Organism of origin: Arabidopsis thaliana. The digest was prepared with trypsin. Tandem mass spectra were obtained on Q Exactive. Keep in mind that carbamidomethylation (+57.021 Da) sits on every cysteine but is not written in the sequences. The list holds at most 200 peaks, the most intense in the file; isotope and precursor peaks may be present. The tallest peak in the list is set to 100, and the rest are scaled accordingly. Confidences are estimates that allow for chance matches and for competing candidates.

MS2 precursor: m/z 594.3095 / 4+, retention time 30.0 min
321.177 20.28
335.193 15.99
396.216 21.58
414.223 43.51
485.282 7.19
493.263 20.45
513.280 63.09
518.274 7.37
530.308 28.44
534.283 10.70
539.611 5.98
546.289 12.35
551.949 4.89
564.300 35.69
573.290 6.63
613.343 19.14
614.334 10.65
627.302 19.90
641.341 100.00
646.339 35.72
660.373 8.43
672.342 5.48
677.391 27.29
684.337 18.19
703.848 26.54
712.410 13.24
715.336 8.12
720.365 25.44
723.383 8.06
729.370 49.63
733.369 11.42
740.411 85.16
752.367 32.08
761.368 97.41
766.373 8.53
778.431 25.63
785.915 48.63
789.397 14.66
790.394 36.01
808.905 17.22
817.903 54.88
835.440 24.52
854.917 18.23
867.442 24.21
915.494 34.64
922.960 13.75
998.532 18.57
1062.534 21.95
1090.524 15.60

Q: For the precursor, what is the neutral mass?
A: The value is 2373.209 Da, the product of (m/z − 1.00728) and 4.

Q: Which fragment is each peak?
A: b5++ 321.177; y3 335.193; y5 493.263; b4 513.280; y6-H2O 546.289; y6 564.300; a5 613.343; b5 641.341; y12++ 646.339; y7 677.391; y13++ 703.848; a6 712.410; b6-NH3 723.383; y14-CH4SO++ 729.370; b6 740.411; y14-H2O++ 752.367; y14++ 761.368; y8 778.431; y15-H2O++ 808.905; y15++ 817.903; y16-CH4SO++ 835.440; y16++ 867.442; y9 915.494; y17-NH3++ 922.960; y10-CH4SO 998.532; y10 1062.534

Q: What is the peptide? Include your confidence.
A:
#1 HLYVQVIDDTKM(ox)HTLASASTK (99%)

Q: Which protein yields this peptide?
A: Large ribosomal subunit protein uL18c (RPL18, Q9SX68), residues 85 to 105; it is shared, with other genes numbering 1.

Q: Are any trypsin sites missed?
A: Count: 1. Location: after K11.

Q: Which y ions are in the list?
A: y3, y5, y6, y7, y8, y9, y10, y12, y13, y14, y15 and y16.

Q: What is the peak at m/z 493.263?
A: For m/z 493.263, the assignment is y5: the last 5 residues (SASTK), charge 1+.